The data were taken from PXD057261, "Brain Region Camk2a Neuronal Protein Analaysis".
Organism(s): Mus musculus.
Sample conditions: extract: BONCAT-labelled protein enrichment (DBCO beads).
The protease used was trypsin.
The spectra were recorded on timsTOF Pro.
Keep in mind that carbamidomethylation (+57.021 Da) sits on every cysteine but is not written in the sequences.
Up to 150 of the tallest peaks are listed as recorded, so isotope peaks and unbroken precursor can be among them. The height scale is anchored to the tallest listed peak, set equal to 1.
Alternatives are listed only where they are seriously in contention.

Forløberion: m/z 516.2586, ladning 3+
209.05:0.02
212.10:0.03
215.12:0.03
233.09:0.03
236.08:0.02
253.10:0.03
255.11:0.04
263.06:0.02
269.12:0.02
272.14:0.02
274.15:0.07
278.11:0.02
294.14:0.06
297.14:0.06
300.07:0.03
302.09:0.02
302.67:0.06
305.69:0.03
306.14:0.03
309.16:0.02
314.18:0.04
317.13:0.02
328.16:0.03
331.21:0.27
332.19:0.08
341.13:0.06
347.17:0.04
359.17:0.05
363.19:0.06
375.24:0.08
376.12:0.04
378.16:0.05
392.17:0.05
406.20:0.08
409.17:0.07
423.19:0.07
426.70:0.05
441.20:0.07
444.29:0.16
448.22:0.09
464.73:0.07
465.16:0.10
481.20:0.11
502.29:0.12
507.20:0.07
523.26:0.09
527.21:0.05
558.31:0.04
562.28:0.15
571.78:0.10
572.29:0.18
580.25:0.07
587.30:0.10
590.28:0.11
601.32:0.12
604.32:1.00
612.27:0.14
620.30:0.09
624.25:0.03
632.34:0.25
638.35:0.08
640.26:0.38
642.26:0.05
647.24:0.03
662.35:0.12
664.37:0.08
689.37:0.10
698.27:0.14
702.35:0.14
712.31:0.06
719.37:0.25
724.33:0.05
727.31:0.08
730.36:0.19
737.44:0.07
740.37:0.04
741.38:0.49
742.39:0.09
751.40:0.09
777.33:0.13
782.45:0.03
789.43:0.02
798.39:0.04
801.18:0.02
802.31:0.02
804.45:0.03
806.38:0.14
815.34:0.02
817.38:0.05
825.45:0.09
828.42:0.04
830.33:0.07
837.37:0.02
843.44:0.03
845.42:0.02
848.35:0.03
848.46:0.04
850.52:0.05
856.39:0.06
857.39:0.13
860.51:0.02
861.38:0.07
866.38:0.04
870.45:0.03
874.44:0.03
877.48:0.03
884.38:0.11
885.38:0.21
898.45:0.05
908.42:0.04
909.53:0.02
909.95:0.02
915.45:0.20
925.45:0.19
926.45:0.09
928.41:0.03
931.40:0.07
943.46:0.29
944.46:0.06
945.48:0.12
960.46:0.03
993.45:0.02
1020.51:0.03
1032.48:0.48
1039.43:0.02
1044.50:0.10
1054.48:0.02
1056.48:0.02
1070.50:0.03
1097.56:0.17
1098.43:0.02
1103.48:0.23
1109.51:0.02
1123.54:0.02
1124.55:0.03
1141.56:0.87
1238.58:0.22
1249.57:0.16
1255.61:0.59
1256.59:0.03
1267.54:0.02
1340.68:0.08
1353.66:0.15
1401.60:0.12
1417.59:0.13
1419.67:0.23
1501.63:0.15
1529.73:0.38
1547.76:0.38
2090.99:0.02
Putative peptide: KYNPTW[Oxidation]HCIVGR (favoured, 75%)
Precursor neutral mass: 1545.754 Da
Assigned peaks: {"294.14": "b5-17^2", "302.67": "y5^2", "314.18": "y3-17", "331.21": "y3", "406.20": "b3", "444.29": "y4", "562.28": "y9-18^2", "587.30": "y5-17", "604.32": "b5", "698.27": "internal PTW[Oxidation]HC", "741.38": "y6", "742.39": "y6 isotope", "806.38": "b6", "915.45": "a7", "943.46": "b7", "944.46": "b7 isotope", "1044.50": "y8", "1103.48": "b8", "1123.54": "y9-18", "1124.55": "y9-17", "1141.56": "y9", "1238.58": "y10-17", "1255.61": "y10"}